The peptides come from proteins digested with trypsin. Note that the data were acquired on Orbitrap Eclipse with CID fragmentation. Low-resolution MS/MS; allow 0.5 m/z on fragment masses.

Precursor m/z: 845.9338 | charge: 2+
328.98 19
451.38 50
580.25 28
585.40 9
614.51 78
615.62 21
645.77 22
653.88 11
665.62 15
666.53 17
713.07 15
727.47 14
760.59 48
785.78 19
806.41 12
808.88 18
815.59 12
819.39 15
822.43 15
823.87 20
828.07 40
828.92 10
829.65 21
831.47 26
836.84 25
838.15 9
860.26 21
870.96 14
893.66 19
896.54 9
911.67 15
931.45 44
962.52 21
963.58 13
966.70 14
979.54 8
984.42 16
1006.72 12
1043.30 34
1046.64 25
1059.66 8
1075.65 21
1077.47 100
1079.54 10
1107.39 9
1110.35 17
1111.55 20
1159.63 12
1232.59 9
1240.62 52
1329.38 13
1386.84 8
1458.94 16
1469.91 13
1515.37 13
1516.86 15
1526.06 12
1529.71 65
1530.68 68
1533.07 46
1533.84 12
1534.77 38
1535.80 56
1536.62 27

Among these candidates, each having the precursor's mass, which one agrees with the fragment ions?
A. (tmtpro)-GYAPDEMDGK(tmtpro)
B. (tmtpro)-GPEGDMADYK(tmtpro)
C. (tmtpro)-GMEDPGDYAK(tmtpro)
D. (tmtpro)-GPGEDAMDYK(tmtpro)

The answer is D.

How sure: confident, 99%
Peak identities:
451.38 → y1+
614.51 → y2+
860.26 → y4+
931.45 → y5+
1046.64 → y6+
1232.59 → y8+
665.62 → y9++
760.59 → b5+
831.47 → b6+
962.52 → b7+
1077.47 → b8+
1240.62 → b9+
1059.66 → b8-H2O+
836.84 → precursor-H2O++
615.62 → y2+ isotope
963.58 → b7+ isotope